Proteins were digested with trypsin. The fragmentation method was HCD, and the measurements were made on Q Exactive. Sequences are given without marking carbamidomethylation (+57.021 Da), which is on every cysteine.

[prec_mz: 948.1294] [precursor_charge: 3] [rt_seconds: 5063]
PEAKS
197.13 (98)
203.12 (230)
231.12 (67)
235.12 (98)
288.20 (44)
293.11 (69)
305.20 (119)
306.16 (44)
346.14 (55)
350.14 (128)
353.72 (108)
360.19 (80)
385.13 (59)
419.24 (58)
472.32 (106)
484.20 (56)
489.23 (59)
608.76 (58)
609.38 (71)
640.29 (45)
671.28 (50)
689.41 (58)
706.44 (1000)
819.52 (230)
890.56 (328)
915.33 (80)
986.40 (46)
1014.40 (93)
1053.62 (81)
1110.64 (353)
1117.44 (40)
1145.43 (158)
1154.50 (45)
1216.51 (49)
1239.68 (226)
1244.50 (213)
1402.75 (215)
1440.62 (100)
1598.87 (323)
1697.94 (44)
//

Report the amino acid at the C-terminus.
R, arginine.

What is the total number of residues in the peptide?
26 residues in total.

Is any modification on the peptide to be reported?
None.

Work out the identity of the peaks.
internal VP 197.13, internal MV-CO 203.12, internal MV 231.12, internal PH 235.12, y2+ 288.20, internal YE 293.11, y5++ 305.20, internal PHA 306.16, internal YEG 350.14, y6++ 353.72, internal PVY 360.19, internal ALPH 419.24, y4+ 472.32, internal PVYE 489.23, y5+ 609.38, b13++ 671.28, y6-NH3+ 689.41, y6+ 706.44, y7+ 819.52, y8+ 890.56, a10+ 986.40, b10+ 1014.40, y9+ 1053.62, y10+ 1110.64, a11+ 1117.44, b11+ 1145.43, a12+ 1216.51, y11+ 1239.68, b12+ 1244.50, y12+ 1402.75, b14+ 1440.62, y14+ 1598.87, y15+ 1697.94

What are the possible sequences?
VCDSGDGVSHMVPVYEGYALPHAILR
How sure: 0.99

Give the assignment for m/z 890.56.
At m/z 890.56: y8+, corresponding to the last 8 residues (ALPHAILR), charge 1+.

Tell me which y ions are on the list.
y2, y4, y5, y6, y7, y8, y9, y10, y11, y12, y14 and y15.

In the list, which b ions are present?
b10, b11, b12, b13 and b14.